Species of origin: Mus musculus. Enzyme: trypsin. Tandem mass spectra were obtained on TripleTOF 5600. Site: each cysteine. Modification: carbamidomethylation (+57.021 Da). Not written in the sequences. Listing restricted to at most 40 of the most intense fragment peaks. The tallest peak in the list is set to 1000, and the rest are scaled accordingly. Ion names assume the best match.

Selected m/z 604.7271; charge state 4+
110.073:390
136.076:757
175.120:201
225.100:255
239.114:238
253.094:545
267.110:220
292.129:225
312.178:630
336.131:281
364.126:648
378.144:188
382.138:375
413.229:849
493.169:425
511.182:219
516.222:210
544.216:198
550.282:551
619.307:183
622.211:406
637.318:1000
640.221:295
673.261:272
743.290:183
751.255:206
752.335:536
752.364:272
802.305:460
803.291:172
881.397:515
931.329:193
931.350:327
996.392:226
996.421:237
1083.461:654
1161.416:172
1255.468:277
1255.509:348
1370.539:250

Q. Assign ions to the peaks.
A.
- y1, 175.120
- y2, 312.178
- y3, 413.229
- y4, 550.282
- y5, 637.318
- y6, 752.335
- y7, 881.397
- y8, 996.421
- y9, 1083.461
- y11, 1255.509
- y12, 1370.539
- y13++, 743.290
- b2, 292.129
- b4, 544.216
- b5, 673.261
- b6, 802.305
- b7, 931.350
- b9, 1161.416
- y5-H2O, 619.307
- y17-H2O++, 996.392
- a4, 516.222
- internal-SH, 225.100
- internal-HT, 239.114
- internal-DH, 253.094
- internal-HE, 267.110
- internal-DHE-H2O, 364.126
- internal-DHE, 382.138
- internal-DHEE, 511.182
- H immonium, 110.073
- Y immonium, 136.076

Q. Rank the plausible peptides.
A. YQDHEEEDDGDSDEDSHTHR [very strong, 99%]

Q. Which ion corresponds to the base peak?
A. The peak at m/z 637.318 is the ion y5, which here means the last 5 residues (SHTHR), charge 1+.

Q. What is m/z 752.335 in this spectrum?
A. The peak at m/z 752.335 is y6: the last 6 residues (DSHTHR), charge 1+.

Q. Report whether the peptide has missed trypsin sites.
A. No.

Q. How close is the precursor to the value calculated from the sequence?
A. The error is +1.5 ppm, given a calculated m/z of 604.7262.